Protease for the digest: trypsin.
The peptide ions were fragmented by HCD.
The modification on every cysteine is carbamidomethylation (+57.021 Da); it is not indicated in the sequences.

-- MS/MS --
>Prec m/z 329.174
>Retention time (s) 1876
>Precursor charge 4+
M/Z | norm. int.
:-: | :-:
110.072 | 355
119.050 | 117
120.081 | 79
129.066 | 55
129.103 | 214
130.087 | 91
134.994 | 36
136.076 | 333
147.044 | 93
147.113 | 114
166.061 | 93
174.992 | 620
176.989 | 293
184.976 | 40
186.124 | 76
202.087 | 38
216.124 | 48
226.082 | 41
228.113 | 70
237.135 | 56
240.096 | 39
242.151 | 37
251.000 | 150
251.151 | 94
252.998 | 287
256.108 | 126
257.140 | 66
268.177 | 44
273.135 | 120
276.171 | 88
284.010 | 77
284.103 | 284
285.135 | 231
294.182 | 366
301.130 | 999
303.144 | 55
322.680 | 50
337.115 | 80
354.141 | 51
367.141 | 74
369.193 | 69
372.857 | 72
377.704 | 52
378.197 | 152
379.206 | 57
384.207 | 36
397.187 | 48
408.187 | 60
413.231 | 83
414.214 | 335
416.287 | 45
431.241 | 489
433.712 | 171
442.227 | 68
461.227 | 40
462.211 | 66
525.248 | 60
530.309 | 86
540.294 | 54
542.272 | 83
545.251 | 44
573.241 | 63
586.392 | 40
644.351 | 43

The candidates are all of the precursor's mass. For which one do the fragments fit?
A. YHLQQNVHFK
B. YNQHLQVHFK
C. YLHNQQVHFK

The peptide is YHLQQNVHFK (A). The number of matched b and y ions is 12 for A, 7 for B and 8 for C.

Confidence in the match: secure
Peak assignments:
- b2, 301.130
- y3, 431.241
- y2, 294.182
- immonium H, 110.072
- b3, 414.214
- immonium Y, 136.076
- internal HF, 285.135
- y1-H2O, 129.103
- b7-NH3^2, 433.712
- y6-NH3^2, 378.197
- a2, 273.135
- y1, 147.113
- internal HL, 251.151
- y1-NH3, 130.087
- y2-H2O, 276.171
- y4, 530.309
- y3-H2O, 413.231
- b4, 542.272
- immonium F, 120.081
- b7^2, 442.227
- internal HF-CO, 257.140
- b4-NH3, 525.248
- internal HLQ, 379.206
- internal VH, 237.135
- y5^2, 322.680
- y3^2, 216.124
- y5, 644.351
- internal LQ, 242.151
- y9^3, 384.207